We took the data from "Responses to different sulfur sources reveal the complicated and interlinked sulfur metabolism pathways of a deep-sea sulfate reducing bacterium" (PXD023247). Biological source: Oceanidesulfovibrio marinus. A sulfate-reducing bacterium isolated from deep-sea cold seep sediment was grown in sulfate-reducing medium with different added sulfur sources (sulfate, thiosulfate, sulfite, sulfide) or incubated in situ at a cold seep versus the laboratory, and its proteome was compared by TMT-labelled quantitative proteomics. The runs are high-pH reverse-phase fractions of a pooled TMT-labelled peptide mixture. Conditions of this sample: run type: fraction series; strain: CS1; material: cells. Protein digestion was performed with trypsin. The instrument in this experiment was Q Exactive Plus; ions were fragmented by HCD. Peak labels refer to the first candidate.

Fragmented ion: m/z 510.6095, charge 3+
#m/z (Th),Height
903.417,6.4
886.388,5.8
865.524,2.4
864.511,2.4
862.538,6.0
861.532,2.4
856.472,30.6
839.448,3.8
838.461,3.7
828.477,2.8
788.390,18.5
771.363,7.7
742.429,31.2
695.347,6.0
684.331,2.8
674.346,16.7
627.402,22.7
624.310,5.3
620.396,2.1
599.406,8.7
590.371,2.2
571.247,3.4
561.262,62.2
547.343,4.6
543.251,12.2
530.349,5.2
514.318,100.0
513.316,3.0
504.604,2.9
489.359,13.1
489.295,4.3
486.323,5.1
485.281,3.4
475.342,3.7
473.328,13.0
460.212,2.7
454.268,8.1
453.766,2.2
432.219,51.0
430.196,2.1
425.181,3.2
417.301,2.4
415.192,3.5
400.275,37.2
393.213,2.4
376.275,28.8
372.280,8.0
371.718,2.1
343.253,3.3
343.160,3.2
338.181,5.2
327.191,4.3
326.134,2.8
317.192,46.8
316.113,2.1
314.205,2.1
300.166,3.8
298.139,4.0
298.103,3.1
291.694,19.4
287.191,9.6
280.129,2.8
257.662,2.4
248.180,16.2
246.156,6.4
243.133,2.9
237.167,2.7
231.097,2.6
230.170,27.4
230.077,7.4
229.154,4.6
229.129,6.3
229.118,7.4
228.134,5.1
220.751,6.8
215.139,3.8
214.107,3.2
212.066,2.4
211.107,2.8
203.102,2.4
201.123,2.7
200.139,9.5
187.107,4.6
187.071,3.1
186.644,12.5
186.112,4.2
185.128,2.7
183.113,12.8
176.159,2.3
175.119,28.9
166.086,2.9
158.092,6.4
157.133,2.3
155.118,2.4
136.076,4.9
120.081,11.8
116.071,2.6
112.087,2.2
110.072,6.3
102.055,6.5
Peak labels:
102.055 → E immonium
112.087 → R-NH3 immonium
158.092 → y1-NH3
175.119 → y1
187.071 → internal DA
200.139 → internal IN-CO
201.123 → internal LD-CO
215.139 → internal LE-CO
228.134 → internal IN
229.118 → internal LD
229.129 → y2-NH3
230.077 → internal DN
230.170 → tag ion
243.133 → internal LE
246.156 → y2
287.191 → b1
298.103 → internal EDA-H2O
300.166 → y3-NH3
316.113 → internal EDA
317.192 → y3
343.160 → internal NLD
372.280 → a2
400.275 → b2
415.192 → y4-NH3
432.219 → y4
486.323 → a3
504.604 → parent-H2O^3
514.318 → b3
543.251 → y5-H2O
561.262 → y5
599.406 → a4
627.402 → b4
674.346 → y6
742.429 → b5
771.363 → y7-NH3
788.390 → y7
828.477 → a6
838.461 → b6-H2O
839.448 → b6-NH3
856.472 → b6
886.388 → y8-NH3
903.417 → y8
Sequences that fit:
  (tmt)-GINLDNLEDAAR [confident]
Modifications: a TMT 6/10/11-plex tag on the N-terminus
Bond coverage: 11 of 11
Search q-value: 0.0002
Source protein: Bacteriocin (DQK91_03030, A0A6P1ZMJ8)
Organism: Oceanidesulfovibrio marinus
Neutral mass: 1528.807 Da